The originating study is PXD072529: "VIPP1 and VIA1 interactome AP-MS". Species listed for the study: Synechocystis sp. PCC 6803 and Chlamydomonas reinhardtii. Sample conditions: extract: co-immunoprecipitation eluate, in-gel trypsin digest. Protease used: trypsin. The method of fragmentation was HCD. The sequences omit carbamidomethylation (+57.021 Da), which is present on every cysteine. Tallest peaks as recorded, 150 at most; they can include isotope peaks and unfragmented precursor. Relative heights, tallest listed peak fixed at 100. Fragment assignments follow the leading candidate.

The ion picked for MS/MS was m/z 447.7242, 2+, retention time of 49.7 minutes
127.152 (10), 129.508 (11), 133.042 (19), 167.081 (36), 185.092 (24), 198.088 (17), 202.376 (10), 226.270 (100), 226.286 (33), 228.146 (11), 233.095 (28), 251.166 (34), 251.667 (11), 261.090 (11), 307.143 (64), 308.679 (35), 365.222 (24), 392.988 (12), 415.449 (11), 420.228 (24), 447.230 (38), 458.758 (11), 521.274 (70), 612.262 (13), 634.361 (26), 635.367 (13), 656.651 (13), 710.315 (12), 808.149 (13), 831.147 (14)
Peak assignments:
y4: 521.27
y2: 307.14
y5-H2O²⁺: 308.68
a2: 233.10
y5: 634.36
y3: 420.23
imm. C(cam): 133.04
y5 isotope: 635.37
b2: 261.09
Possible identities: {"EMITLCK": "99%"}
Share of listed intensity explained: 39%
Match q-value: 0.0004
Protein match: Uncharacterized protein (CHLRE_03g165950v5, A8IFD3)
Measured neutral mass: 893.434 Da
Order not fixed by the main ion series: E1-M2, C6-K7